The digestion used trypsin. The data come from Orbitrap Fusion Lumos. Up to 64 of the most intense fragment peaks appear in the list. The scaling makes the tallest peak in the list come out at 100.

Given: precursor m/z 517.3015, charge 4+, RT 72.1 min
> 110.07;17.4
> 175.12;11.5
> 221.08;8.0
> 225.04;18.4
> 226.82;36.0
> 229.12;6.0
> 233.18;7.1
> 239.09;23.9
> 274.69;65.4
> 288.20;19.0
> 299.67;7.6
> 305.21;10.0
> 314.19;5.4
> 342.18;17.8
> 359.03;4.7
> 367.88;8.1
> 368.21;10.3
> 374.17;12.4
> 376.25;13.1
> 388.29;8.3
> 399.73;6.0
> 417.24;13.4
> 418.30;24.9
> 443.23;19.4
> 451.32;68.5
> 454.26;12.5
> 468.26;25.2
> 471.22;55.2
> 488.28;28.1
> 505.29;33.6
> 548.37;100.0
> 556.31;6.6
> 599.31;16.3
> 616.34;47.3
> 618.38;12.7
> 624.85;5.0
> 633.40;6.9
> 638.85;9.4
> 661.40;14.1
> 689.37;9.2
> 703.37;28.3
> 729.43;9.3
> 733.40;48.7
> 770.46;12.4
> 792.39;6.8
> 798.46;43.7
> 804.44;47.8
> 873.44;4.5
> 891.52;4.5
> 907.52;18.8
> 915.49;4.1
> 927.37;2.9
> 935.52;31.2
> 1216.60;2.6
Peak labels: {"immonium H": 110.07, "y2^2": 274.69, "whole tag": 305.21, "int(PPF)": 342.18, "int(PFE)": 374.17, "b4^2": 399.73, "b1": 418.30, "y1": 451.32, "b5^2": 468.26, "int(PPFE)": 471.22, "y2": 548.37, "b7-H2O^2": 556.31, "a3": 633.40, "b8^2": 638.85, "b3": 661.40, "b9^2": 703.37, "a4": 770.46, "b4": 798.46, "a5": 907.52, "b5": 935.52}
Ranking:
* [TMTpro]-LGWHHPPFEIPK[TMTpro] [99%]
PTMs: a TMTpro tag on the N-terminus and a TMTpro tag on K12
Formula: C88[13C]14H150N20[15N]4O21
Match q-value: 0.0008
Observed mass: 2065.177 Da
Order not fixed by the main ion series: G2-W3, P6-F8